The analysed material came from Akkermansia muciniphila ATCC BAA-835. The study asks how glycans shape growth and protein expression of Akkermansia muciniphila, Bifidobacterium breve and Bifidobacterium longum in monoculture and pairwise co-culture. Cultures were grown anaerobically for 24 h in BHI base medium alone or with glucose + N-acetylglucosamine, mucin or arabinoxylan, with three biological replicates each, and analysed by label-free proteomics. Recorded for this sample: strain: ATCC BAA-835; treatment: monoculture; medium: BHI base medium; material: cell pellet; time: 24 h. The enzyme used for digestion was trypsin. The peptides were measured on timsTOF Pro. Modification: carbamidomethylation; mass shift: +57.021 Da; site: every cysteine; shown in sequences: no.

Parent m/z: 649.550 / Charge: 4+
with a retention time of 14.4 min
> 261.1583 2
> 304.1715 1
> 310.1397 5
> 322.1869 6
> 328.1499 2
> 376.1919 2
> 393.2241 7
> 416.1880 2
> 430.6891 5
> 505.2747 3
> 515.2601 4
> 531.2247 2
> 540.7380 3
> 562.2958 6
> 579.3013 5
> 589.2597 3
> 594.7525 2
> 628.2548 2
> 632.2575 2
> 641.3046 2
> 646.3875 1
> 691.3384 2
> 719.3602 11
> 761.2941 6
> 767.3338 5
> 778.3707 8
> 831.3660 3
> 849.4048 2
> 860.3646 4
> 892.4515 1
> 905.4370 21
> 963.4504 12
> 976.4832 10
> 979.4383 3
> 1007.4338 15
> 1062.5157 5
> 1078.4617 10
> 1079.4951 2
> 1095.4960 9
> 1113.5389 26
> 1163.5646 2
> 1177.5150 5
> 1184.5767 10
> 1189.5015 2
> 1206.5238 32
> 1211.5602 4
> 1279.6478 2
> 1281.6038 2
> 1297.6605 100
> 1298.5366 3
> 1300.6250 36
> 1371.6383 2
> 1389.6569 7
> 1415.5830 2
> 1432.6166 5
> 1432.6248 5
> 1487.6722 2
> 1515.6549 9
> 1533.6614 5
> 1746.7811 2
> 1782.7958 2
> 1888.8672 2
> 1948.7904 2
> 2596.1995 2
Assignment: HEQHGGDVFAQPETVGGASEGPFNK
Match confidence: very high
Chemical formula: C112H163N33O39
Calculated mass: 2594.1786 Da
Intensity explained: 37%
Cleavages seen: 14 of 24
From protein: Uncharacterized protein (Amuc_1129, B2UR70)
Position in protein: 140-164
Order taken from the database: H1-D7, P12-E13, P22-F23, N24-K25
Fragment assignments:
261.1583  y2
310.1397  int PET-H2O
328.1499  int PET
416.1880  int GPFN
430.6891  b8 2+
505.2747  y4
531.2247  b10-NH3 2+
562.2958  y5
594.7525  b11-H2O 2+
628.2548  b6-H2O
691.3384  y6
761.2941  b7
767.3338  b14 2+
778.3707  y7
849.4048  y8
860.3646  b8
963.4504  y10
979.4383  a9
1007.4338  b9
1062.5157  y11
1078.4617  b10
1163.5646  y12
1189.5015  b11-NH3
1206.5238  b11
1371.6383  y14-H2O
1389.6569  y14
1415.5830  b13-NH3
1432.6248  b13
1515.6549  b14-H2O
1533.6614  b14
1746.7811  b17